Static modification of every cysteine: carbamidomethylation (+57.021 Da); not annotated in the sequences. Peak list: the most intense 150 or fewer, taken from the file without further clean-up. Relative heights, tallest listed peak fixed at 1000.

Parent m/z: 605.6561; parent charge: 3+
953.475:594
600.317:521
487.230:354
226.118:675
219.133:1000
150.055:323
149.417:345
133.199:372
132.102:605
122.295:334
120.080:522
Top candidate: VAMANIQPQMLVAGATSI
Confidence in the match: 0.90
Modified residues: none
Theoretical neutral mass: 1813.9430 Da
Precursor error: +1.9 ppm
Matched intensity: 66%
Backbone bonds with an ion: 5 of 17
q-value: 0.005
Taxon: Homo sapiens
Neutral mass: 1813.946 Da
Specificity: one end was not made by the enzyme
Annotated peaks:
132.102 y1
219.133 y2
226.118 int(QP)
487.230 b5
600.317 b6
953.475 b9

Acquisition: The sample comes from Homo sapiens. Sample conditions: material: L-PRF conditioned medium; extract: conditioned medium, 3 kDa ultrafiltration. Proteins were subjected to digestion with trypsin. Note that the data were acquired on LTQ Orbitrap Elite with HCD fragmentation.